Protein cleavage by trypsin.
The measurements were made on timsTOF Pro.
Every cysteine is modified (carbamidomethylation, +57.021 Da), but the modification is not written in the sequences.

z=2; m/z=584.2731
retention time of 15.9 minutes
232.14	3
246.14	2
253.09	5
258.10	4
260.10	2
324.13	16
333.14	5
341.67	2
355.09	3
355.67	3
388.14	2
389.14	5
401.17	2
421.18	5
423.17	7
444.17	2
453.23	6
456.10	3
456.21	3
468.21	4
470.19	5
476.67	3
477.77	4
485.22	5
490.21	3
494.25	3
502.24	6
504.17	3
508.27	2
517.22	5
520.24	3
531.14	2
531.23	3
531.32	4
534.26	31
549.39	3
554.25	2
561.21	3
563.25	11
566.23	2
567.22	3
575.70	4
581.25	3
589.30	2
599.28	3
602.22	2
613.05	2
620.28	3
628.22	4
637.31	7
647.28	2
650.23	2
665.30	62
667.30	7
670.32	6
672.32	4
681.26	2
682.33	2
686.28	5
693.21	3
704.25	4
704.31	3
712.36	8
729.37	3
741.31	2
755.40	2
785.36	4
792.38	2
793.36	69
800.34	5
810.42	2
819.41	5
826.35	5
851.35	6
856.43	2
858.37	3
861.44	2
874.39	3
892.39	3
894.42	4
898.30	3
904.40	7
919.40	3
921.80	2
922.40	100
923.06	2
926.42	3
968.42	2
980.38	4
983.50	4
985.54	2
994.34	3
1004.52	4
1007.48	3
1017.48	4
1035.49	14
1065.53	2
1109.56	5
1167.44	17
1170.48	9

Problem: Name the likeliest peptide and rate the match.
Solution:
#1 DHAPLMQEIN, 99%

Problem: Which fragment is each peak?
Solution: y2 = 246.14; b2 = 253.09; b3 = 324.13; int MQE = 389.14; b4 = 421.18; b5 = 534.26; a6 = 637.31; b6 = 665.30; int PLMQEI = 712.36; y6-18 = 729.37; b7 = 793.36; b8-18 = 904.40; b8 = 922.40; b9-18 = 1017.48; b9 = 1035.49

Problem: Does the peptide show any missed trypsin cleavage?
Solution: Zero missed sites.

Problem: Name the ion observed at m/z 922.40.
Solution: m/z 922.40, ion b8, the first 8 residues (DHAPLMQE), charge 1+.

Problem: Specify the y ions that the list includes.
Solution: y2.